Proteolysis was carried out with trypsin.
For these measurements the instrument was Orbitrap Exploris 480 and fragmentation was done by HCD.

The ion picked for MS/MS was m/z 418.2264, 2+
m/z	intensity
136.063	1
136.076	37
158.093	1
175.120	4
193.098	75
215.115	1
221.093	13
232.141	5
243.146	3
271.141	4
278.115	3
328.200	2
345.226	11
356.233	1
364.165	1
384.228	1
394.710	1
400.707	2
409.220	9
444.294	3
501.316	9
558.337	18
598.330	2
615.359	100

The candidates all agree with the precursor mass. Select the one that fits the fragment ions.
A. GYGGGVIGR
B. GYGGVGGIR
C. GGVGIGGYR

A fits best. The b and y ion matches total 9 for A, 7 for B and 3 for C.

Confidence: 0.99
What each peak is:
* 136.076 = Imm-Y
* 158.093 = y1-NH3
* 175.120 = y1
* 193.098 = a2
* 215.115 = y2-NH3
* 221.093 = b2
* 232.141 = y2
* 271.141 = int(GGGV)
* 278.115 = b3
* 328.200 = y3-NH3
* 345.226 = y3
* 409.220 = precursor-H2O 2+
* 444.294 = y4
* 501.316 = y5
* 558.337 = y6
* 598.330 = y7-NH3
* 615.359 = y7